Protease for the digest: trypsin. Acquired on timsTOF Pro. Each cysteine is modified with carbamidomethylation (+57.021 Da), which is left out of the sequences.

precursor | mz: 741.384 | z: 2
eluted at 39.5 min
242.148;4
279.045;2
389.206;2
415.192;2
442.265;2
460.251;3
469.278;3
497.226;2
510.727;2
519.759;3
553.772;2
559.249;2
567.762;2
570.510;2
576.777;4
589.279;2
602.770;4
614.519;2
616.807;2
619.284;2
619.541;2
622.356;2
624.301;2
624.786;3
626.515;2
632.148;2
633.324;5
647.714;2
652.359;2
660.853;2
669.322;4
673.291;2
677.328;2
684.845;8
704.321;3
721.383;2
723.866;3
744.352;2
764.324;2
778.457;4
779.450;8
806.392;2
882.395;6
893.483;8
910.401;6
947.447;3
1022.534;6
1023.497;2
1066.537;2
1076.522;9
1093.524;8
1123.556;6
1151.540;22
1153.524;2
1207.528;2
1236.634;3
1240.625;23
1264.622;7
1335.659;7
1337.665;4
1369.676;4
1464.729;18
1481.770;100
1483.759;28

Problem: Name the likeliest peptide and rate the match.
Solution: LQFAEDRYQIAK
Certainty: 0.99
Alternatives: -

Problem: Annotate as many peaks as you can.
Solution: precursor = 1481.770 | y10 = 1240.625 | b9 = 1151.540 | y9-NH3 = 1076.522 | y7 = 893.483 | y11^2 = 684.845 | b10 = 1264.622 | b11 = 1335.659 | y8 = 1022.534 | b2 = 242.148 | y6 = 778.457 | b6 = 704.321 | b4 = 460.251 | a10 = 1236.634 | b10-NH3^2 = 624.301 | y5 = 622.356 | b9-NH3^2 = 567.762 | b8 = 1023.497 | y4-NH3 = 442.265

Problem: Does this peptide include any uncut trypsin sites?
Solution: 1 missed: after R7.

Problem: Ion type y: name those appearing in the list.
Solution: y5, y6, y7, y8, y10 and y11.

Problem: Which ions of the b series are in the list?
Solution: b2, b4, b6, b8, b9, b10 and b11.

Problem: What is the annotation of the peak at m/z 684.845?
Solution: The peak at m/z 684.845 comes from y11^2, that is, the last 11 residues (QFAEDRYQIAK), charge 2+.